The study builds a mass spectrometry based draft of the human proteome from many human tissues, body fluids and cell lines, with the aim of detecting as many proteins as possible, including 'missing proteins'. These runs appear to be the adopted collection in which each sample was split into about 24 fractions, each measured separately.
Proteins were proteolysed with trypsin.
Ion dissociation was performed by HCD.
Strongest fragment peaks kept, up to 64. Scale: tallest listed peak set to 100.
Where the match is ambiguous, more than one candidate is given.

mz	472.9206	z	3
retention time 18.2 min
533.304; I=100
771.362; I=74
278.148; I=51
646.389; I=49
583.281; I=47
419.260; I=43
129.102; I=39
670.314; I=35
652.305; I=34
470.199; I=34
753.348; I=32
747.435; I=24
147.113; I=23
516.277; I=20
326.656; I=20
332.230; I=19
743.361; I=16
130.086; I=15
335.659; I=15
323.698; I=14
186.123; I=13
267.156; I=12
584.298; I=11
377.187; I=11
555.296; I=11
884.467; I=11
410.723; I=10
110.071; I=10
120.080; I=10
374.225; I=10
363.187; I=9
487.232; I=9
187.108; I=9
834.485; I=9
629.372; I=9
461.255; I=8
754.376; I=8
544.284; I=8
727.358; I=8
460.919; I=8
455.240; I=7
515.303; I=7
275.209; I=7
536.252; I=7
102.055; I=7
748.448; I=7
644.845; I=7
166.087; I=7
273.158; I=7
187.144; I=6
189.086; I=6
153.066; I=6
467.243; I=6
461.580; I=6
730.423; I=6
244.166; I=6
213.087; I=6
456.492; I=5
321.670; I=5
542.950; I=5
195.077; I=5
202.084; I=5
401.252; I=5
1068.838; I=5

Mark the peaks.
147.11 y1, 275.21 y2, 332.23 y3, 419.26 y4, 533.30 y5, 267.16 y5²⁺, 646.39 y6, 323.70 y6²⁺, 747.44 y7, 374.23 y7²⁺, 470.20 b4, 583.28 b5, 670.31 b6, 335.66 b6²⁺, 771.36 b7, 129.10 y1-H2O, 130.09 y1-NH3, 401.25 y4-H2O, 516.28 y5-NH3, 644.85 y12-NH3²⁺, 652.31 b6-H2O, 326.66 b6-H2O²⁺, 753.35 b7-H2O, 467.24 parent-NH3³⁺, 186.12 int(GK), 189.09 int(ST)

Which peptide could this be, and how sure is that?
{"(-17.03)-QSRDISTLNSGKK": 0.99}

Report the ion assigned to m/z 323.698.
Ion y6²⁺ is the peak at m/z 323.698: the last 6 residues (LNSGKK), charge 2+.

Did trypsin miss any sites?
Count: 2. Location: after R3 and K12.

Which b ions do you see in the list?
b4, b5, b6 and b7.

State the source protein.
Dolichyl-diphosphooligosaccharide--protein glycosyltransferase subunit 1 (RPN1, P04843), residues 505 to 517.